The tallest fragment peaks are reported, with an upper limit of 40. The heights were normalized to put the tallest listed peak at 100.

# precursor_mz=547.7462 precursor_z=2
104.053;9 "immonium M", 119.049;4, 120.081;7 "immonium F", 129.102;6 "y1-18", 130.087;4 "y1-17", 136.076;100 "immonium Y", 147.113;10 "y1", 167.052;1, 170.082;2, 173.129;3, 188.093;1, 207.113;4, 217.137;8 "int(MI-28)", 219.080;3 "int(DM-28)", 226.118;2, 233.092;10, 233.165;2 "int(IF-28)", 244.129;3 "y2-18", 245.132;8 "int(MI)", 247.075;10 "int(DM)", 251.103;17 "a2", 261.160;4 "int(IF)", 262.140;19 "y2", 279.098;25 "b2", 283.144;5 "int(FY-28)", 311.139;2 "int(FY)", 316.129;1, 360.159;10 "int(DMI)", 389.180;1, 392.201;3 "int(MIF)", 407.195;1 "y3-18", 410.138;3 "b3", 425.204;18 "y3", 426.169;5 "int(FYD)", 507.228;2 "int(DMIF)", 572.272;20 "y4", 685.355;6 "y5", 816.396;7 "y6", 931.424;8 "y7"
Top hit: YDMIFYDK - 0.99
PTMs: none; Elemental formula: C52H71N9O15S; Explained intensity: 92%; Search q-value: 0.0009; Protein: Merozoite surface protein MSA180 (PF3D7_1014100, Q8IJQ4); Residues: 585-592; Protein's organism: Plasmodium falciparum; Neutral mass: 1093.478 Da; Cleavage: one end was not made by the enzyme

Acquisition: Source organism: Plasmodium falciparum 3D7. Recorded for this sample: material: schizonts (in human erythrocytes); extract: anti-HA immunoprecipitate, SDS-PAGE gel band; fraction: gel band J. Proteolytic enzyme: trypsin. Instrument: Orbitrap Fusion Lumos; fragmentation: HCD.